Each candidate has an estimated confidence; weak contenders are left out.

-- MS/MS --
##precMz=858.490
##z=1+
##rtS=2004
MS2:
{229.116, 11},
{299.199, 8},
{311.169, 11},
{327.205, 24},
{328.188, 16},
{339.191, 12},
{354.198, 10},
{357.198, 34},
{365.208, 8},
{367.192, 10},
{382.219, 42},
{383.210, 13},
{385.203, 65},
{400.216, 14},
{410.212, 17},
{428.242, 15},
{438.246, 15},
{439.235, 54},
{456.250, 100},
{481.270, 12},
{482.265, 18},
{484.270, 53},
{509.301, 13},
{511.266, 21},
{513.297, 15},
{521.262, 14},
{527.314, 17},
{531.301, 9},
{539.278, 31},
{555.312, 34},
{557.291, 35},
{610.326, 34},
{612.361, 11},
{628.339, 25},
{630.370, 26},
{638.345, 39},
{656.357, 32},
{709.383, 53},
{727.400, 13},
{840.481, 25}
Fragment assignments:
531.301  y6
630.370  y7 +V
229.116  b2 +VE
328.188  b3 +V
385.203  b4 +G
484.270  b5 +V
555.312  b6 +A
656.357  b7 +T
727.400  b8 +A
357.198  y4-H2O
513.297  y6-H2O
612.361  y7-H2O
367.192  b4-H2O
638.345  b7-H2O
709.383  b8-H2O
527.314  a6
840.481  prec-H2O
327.205  internal-VGVA
Peptide matches:
  VEVGVATAL, very strong, 99%
PTMs: none; Chemical formula: C38H67N9O13; Theoretical neutral mass: 857.4858 Da; Matched intensity: 48%; Protein's organism: Homo sapiens

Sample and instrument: This one is from Homo sapiens. Sample details: material: pleural effusion cells; clinical group: epithelioid malignant pleural mesothelioma; extract: HLA class I peptides (W6/32 immunoprecipitation). The peptides were analyzed without enzymatic digestion. Which instrument? Bruker Daltonics timsTOF series.